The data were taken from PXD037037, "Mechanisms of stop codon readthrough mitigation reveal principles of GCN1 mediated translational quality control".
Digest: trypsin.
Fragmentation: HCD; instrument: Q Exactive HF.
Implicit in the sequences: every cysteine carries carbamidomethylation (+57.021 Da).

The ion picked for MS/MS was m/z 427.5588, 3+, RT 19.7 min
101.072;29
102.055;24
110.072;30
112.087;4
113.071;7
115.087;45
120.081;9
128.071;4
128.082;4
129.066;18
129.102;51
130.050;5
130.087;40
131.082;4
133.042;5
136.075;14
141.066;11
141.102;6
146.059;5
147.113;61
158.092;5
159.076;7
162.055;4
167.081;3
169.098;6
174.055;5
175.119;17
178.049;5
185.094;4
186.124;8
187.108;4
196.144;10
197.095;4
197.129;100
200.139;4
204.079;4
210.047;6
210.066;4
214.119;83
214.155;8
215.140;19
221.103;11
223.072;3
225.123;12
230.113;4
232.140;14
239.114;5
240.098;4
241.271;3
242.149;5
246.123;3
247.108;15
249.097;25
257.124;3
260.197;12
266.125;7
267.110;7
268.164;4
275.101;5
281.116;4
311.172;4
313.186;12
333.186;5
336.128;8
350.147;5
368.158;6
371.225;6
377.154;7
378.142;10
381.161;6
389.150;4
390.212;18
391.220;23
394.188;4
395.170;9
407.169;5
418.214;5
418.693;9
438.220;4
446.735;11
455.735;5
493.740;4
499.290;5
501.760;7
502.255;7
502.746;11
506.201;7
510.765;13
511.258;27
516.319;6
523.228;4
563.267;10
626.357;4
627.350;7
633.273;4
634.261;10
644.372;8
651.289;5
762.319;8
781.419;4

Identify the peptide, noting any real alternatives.
ELQEHQQQLK
Certainty: confident
Runners-up: none

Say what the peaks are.
m/z 147.113: y1
m/z 260.197: y2
m/z 516.319: y4
m/z 644.372: y5
m/z 781.419: y6
m/z 391.220: y6++
m/z 455.735: y7++
m/z 129.102: y1-H2O
m/z 130.087: y1-NH3
m/z 371.225: y3-NH3
m/z 499.290: y4-NH3
m/z 627.350: y5-NH3
m/z 446.735: y7-H2O++
m/z 510.765: y8-H2O++
m/z 511.258: y8-NH3++
m/z 225.123: b2-H2O
m/z 102.055: a1
m/z 215.140: a2
m/z 377.154: int. QEH-H2O
m/z 395.170: int. QEH
m/z 523.228: int. QEHQ
m/z 101.072: imm Q
m/z 110.072: imm H

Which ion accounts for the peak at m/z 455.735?
At m/z 455.735: y7++, corresponding to the last 7 residues (EHQQQLK), charge 2+.

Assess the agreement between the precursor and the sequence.
Taking 427.5580 as the calculated m/z, the error equals +2.0 ppm.

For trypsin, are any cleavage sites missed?
No.

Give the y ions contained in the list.
y1, y2, y4, y5, y6 and y7.